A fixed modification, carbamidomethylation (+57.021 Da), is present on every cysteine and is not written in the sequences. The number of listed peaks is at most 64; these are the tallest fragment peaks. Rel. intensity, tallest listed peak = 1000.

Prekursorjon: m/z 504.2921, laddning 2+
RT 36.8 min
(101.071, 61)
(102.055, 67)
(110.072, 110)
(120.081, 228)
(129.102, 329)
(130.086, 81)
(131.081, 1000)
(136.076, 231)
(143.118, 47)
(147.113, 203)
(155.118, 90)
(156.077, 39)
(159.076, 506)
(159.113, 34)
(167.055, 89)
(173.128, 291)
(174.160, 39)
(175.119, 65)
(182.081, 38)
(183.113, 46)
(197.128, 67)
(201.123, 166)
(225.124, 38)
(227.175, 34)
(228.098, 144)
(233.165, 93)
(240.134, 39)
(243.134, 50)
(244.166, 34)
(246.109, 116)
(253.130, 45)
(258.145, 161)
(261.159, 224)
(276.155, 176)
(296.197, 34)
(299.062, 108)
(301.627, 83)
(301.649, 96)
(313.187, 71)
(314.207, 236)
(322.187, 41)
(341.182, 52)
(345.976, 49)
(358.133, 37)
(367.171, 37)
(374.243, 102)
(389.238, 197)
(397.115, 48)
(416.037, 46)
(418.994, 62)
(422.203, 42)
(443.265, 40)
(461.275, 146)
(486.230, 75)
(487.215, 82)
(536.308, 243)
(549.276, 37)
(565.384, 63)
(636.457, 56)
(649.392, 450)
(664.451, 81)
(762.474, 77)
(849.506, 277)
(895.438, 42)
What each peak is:
| m/z | ion |
|---|---|
| 147.113 | y1 |
| 276.155 | y2 |
| 389.238 | y3 |
| 536.308 | y4 |
| 649.392 | y5 |
| 762.474 | y6 |
| 849.506 | y7 |
| 159.076 | b2 |
| 246.109 | b3 |
| 129.102 | y1-18 |
| 130.086 | y1-17 |
| 258.145 | y2-18 |
| 228.098 | b3-18 |
| 341.182 | b4-18 |
| 131.081 | a2 |
| 173.128 | internal SI-28 |
| 183.113 | internal SI-18 |
| 201.123 | internal SI |
| 225.124 | internal IE-18 |
| 227.175 | internal IL |
| 233.165 | internal LF-28 |
| 243.134 | internal IE |
| 261.159 | internal LF |
| 296.197 | internal SIL-18 |
| 314.207 | internal SIL |
| 374.243 | internal ILF |
| 461.275 | internal SILF |
| 102.055 | Imm-E |
| 120.081 | Imm-F |
Putative peptide: SASILFIEK (near certain)
PTMs: none; Calculated monoisotopic mass: 1006.5699 Da; Precursor mass error: -0.2 ppm; Explained intensity: 72%; Measured neutral mass: 1006.570 Da; Order not shown by the fragments: S1-A2

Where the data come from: The sample was sourced from Xenopus laevis. The protease here was trypsin. MS2 spectra: HCD, acquired on Q Exactive HF-X.